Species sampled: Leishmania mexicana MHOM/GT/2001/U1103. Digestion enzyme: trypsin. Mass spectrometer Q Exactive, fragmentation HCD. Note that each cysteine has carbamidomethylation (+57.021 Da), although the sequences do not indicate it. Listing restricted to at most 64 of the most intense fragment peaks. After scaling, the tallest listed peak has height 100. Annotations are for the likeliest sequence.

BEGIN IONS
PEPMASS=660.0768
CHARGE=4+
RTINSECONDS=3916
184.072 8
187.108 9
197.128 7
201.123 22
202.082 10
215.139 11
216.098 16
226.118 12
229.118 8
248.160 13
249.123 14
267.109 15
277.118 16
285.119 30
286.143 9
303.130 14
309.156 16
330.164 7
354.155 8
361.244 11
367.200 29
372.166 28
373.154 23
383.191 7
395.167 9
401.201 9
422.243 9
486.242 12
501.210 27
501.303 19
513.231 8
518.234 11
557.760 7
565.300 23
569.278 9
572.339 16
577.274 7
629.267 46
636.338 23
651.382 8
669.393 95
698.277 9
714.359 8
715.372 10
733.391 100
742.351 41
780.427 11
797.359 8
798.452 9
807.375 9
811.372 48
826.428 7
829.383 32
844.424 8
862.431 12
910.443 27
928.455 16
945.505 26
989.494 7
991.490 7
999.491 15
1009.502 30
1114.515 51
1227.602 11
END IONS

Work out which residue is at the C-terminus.
Lysine (K)

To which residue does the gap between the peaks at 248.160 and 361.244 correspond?
A gap of 113.084 fits leucine or isoleucine (L/I), residue mass 113.084.

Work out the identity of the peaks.
ion	m/z
y2	248.160
y3	361.244
y5	565.300
y6	636.338
y7	733.391
y7++	367.200
y8	862.431
y9	1009.502
b3	372.166
b4	501.210
b5	629.267
b6	742.351
b7	829.383
b8	928.455
b9	999.491
b10	1114.515
b10++	557.760
b11	1227.602
y5-CH4SO	501.303
y6-CH4SO	572.339
y7-CH4SO	669.393
y8-H2O	844.424
y9-CH4SO	945.505
y9-H2O	991.490
b3-H2O	354.155
b7-H2O	811.372
b8-H2O	910.443
a6	714.359
NS-H2O internal	184.072
SV internal	187.108
IT-H2O internal	197.128
LS internal	201.123
NS internal	202.082
IT internal	215.139
TN internal	216.098
PAG internal	226.118
DI internal	229.118
FE-CO internal	249.123
HE internal	267.109
FE internal	277.118
TNS-H2O internal	285.119
TNS internal	303.130
DIT internal	330.164
PAGM(ox) internal	373.154
HEQ internal	395.167
ADIT internal	401.201

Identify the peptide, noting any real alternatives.
#1 AYHEQLSVADITNSVFEPAGM(ox)LTK, 0.99

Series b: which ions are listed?
b3, b4, b5, b6, b7, b8, b9, b10 and b11.

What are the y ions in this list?
y2, y3, y5, y6, y7, y8 and y9.

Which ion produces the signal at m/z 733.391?
At m/z 733.391: y7, corresponding to the last 7 residues (PAGMLTK), charge 1+.